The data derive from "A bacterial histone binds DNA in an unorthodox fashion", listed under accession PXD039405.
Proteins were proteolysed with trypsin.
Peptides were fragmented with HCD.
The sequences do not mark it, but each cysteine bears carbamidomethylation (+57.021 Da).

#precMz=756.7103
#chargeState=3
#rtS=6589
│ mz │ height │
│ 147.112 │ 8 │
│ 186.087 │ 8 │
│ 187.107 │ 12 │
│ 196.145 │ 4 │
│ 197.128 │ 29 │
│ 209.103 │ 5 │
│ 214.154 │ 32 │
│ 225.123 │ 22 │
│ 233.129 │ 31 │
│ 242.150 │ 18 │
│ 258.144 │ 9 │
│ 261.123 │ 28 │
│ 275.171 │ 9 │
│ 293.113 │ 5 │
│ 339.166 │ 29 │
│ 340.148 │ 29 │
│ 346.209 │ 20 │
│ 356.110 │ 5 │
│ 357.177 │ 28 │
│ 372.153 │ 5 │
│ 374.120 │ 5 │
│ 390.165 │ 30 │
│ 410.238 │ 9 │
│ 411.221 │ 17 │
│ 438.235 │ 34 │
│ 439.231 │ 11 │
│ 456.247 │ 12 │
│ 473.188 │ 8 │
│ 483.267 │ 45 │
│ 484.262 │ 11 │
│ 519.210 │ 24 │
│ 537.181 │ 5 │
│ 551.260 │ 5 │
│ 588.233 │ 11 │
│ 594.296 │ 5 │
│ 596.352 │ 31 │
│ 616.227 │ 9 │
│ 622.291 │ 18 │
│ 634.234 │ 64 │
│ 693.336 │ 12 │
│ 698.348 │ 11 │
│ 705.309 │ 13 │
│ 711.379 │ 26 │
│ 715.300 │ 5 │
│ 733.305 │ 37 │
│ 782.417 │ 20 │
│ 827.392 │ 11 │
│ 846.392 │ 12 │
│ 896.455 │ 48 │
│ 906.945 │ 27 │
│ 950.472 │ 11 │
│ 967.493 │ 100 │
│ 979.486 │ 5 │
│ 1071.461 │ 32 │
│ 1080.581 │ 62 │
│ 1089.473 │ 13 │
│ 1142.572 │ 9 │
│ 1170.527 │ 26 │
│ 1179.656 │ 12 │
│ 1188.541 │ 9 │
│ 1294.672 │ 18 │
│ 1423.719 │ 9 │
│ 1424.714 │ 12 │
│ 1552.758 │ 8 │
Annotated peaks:
y1 147.112
y2 275.171
y3 346.209
y4 483.267
y5 596.352
y6 711.379
y7 782.417
y8 896.455
y9 967.493
y10 1080.581
y11 1179.656
y12 1294.672
y13 1423.719
y14 1552.758
y16^2 906.945
b2 242.150
b3 357.177
b4 456.247
b9 1089.473
b10 1188.541
y2-NH3 258.144
y9-NH3 950.472
b2-NH3 225.123
b3-H2O 339.166
b3-NH3 340.148
b4-H2O 438.235
b6-H2O 698.348
b7-H2O 827.392
b9-H2O 1071.461
b10-H2O 1170.527
a2 214.154
internal AN 186.087
internal VP 197.128
internal HA 209.103
internal PY-CO 233.129
internal PY 261.123
internal YE 293.113
internal EED-H2O 356.110
internal ANAD 372.153
internal EED 374.120
internal PYE 390.165
internal EEDV 473.188
internal PYEE 519.210
internal YEED 537.181
internal PYEED 634.234
internal PYEEDV 733.305
y13 iso1 1424.714
Top hit: QLDVPYEEDVIANADIHAQK [secure]
Modified residues: none
Share of listed intensity explained: 87%
Protein's organism: Bdellovibrio bacteriovorus
Residues the ladder does not order: Q1-L2, P5-Y6